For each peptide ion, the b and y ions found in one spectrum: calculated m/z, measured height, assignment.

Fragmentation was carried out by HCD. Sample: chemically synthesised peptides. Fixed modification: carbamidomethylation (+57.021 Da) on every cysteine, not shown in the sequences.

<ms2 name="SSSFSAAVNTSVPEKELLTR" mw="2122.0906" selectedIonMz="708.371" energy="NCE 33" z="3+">
<mz>175.071 175.119 276.167 380.240 389.251 493.287 502.335 542.822 631.377 636.862 693.883 743.417 759.472 778.936 814.454 857.970 931.505 975.021 985.568 1084.636 1171.668 1272.716 1386.759</mz>
<intensity>10 8 2 2 2 20 6 2 3 7 12 15 6 18 10 21 7 6 100 13 18 11 13</intensity>
<annotation>"b2" "y1" "y2" "y6++" "y3" "y8++" "y4" "y9++" "y5" "y11++" "y12++" "y13++" "y6" "y14++" "y15++" "y16++" "y17++" "y18++" "y8" "y9" "y10" "y11" "y12"</annotation>
</ms2>

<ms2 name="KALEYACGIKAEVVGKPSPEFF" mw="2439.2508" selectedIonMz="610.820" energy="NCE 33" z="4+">
<mz>166.086 200.139 313.155 313.223 442.266 539.250 573.315 603.321 605.329 605.666 634.677 653.838 667.842 676.366 710.042 717.376 717.885 766.911 859.469 893.419 908.451 1006.503 1007.520</mz>
<intensity>100 4 18 4 2 4 7 7 6 2 4 2 7 3 10 9 8 8 4 4 3 8 5</intensity>
<annotation>"y1" "b2" "y2" "b3" "b4" "y4" "b16+++" "b11++" "b5" "b17+++" "b18+++" "y12++" "b12++" "b6" "b20+++" "b13++" "y13++" "b14++" "b16++" "b8" "y8" "b9" "y9"</annotation>
</ms2>

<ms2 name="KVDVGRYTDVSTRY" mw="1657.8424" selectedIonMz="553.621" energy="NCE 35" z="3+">
<mz>182.081 228.171 328.198 338.182 343.198 439.230 442.266 517.767 526.262 580.788 609.299 610.817 625.330 658.833 661.341 716.347 740.357 765.881 841.405 1004.468</mz>
<intensity>3 3 1 1 2 1 1 2 6 1 12 1 20 58 1 100 4 74 4 4</intensity>
<annotation>"y1" "b2" "b6++" "y2" "b3" "y3" "b4" "b9++" "y4" "y9++" "y10++" "b11++" "y5" "y11++" "b12++" "y12++" "y6" "y13++" "y7" "y8"</annotation>
</ms2>

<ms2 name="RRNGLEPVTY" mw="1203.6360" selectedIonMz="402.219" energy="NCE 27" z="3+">
<mz>182.081 283.129 299.183 363.704 412.230 461.764 512.288</mz>
<intensity>100 34 4 62 67 90 44</intensity>
<annotation>"y1" "y2" "b5++" "b6++" "b7++" "b8++" "b9++"</annotation>
</ms2>

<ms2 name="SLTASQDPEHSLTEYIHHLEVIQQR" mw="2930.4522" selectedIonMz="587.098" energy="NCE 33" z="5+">
<mz>175.119 201.123 272.664 302.171 303.178 431.236 479.265 511.791 544.320 580.320 636.862 643.389 668.353 718.394 743.719 772.431 782.061 782.915 824.747 833.439 853.758 877.437 885.515 889.981 933.497 1002.026 1022.574 1115.074 1159.633 1172.588</mz>
<intensity>23 96 8 19 26 96 7 66 48 53 15 34 31 37 85 50 39 18 10 35 100 21 52 18 40 13 31 12 11 6</intensity>
<annotation>"y1" "b2" "y4++" "b3" "y2" "y3" "y11+++" "y8++" "y4" "y9++" "y10++" "y5" "y16+++" "y11++" "y18+++" "y6" "y19+++" "y12++" "y20+++" "y13++" "y21+++" "y22+++" "y7" "y14++" "y15++" "y16++" "y8" "y18++" "y9" "y19++"</annotation>
</ms2>

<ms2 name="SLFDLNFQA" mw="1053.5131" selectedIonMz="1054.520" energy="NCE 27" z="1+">
<mz>201.123 218.114 348.192 365.182 463.219 479.225 576.303 690.346 837.414 854.404 965.473</mz>
<intensity>34 27 14 17 82 20 45 47 100 9 12</intensity>
<annotation>"b2" "y2" "b3" "y3" "b4" "y4" "b5" "b6" "b7" "y7" "b8"</annotation>
</ms2>

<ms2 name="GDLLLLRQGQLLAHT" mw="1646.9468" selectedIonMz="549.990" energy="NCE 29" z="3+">
<mz>120.066 173.056 257.124 277.668 286.140 328.162 391.250 399.224 441.246 512.288 554.330 568.830 625.372 681.914 696.422 738.456 781.493 867.468 909.552 1094.632</mz>
<intensity>1 4 17 1 42 8 1 13 5 18 5 53 100 51 3 8 2 1 1 1</intensity>
<annotation>"y1" "b2" "y2" "y5++" "b3" "y3" "b7++" "b4" "y4" "y9++" "y5" "y10++" "y11++" "y12++" "b13++" "y13++" "b7" "y8" "b8" "b10"</annotation>
</ms2>

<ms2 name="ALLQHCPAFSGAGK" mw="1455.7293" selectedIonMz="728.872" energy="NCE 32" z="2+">
<mz>147.113 185.128 204.134 275.171 298.213 332.193 419.225 426.271 446.229 447.711 516.240 563.330 566.293 580.269 636.811 637.330 693.353 723.361 734.383 820.413 891.451 894.414 1031.473 1038.519 1125.551 1159.531 1182.572 1253.609 1272.615 1310.631</mz>
<intensity>14 42 34 12 18 24 31 5 1 4 31 19 18 4 23 12 7 34 100 1 10 60 53 8 3 7 4 7 6 3</intensity>
<annotation>"y1" "b2" "y2" "y3" "b3" "y4" "y5" "b4" "b8++" "y9++" "y10++" "b5" "y6" "y11++" "y12++" "y7" "y13++" "b6" "y8" "b7" "b8" "y9" "y10" "b9" "b10" "y11" "b11" "b12" "y12" "b13"</annotation>
</ms2>

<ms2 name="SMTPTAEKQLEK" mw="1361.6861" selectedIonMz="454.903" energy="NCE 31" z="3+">
<mz>147.113 219.080 259.153 276.155 320.127 323.200 387.721 389.239 423.240 473.764 517.298 522.290 572.814 638.334 645.393 774.436 845.473 946.520 1043.573</mz>
<intensity>20 28 1 8 5 1 1 6 5 23 10 100 71 2 11 12 22 28 7</intensity>
<annotation>"y1" "b2" "y4++" "y2" "b3" "y5++" "y6++" "y3" "y7++" "y8++" "y4" "y9++" "y10++" "y11++" "y5" "y6" "y7" "y8" "y9"</annotation>
</ms2>

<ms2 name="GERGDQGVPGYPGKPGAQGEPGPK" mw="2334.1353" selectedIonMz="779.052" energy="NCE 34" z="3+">
<mz>147.113 187.071 244.166 301.187 343.172 350.654 398.240 400.188 400.194 469.241 477.225 515.221 527.282 533.288 561.799 584.304 610.325 643.279 691.857 700.301 712.362 748.368 768.894 783.400 799.369 840.421 896.422 937.474 953.444 969.459 1065.569 1116.507 1122.590 1139.564 1219.643 1270.581 1382.706 1398.676 1439.728 1536.781</mz>
<intensity>2 2 14 11 2 1 81 2 2 20 2 18 3 5 2 8 15 5 2 20 5 3 7 7 60 14 2 100 27 2 2 44 7 4 20 6 1 8 1 1</intensity>
<annotation>"y1" "b2" "y2" "y3" "b3" "b7++" "y4" "b8++" "b4" "y10++" "b10++" "b5" "y5" "y11++" "y12++" "y6" "y13++" "b6" "y14++" "b7" "y7" "b15++" "y16++" "y8" "b8" "y9" "b9" "y10" "b10" "b20++" "y11" "b11" "y12" "y23++" "y13" "b13" "y14" "b14" "y15" "y16"</annotation>
</ms2>

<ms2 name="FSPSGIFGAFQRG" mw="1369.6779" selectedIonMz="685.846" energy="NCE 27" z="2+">
<mz>232.140 235.108 360.199 391.701 419.193 476.214 507.267 568.796 578.305 589.298 612.312 635.326 648.330 736.366 782.394 895.478 952.500 1039.532 1136.585</mz>
<intensity>1 5 2 1 1 2 6 100 3 5 9 17 1 2 31 4 10 9 12</intensity>
<annotation>"y2" "b2" "y3" "y7++" "b4" "b5" "y4" "y11++" "y5" "b6" "y12++" "y6" "b12++" "b7" "y7" "y8" "y9" "y10" "y11"</annotation>
</ms2>

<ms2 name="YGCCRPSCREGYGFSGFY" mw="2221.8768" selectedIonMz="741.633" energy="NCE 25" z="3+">
<mz>182.081 329.150 773.803 802.314 875.848 919.364 921.888 947.875 1021.409 1030.414</mz>
<intensity>48 12 3 7 17 16 5 100 72 3</intensity>
<annotation>"y1" "y2" "b12++" "b13++" "b14++" "b15++" "y15++" "b16++" "b17++" "y17++"</annotation>
</ms2>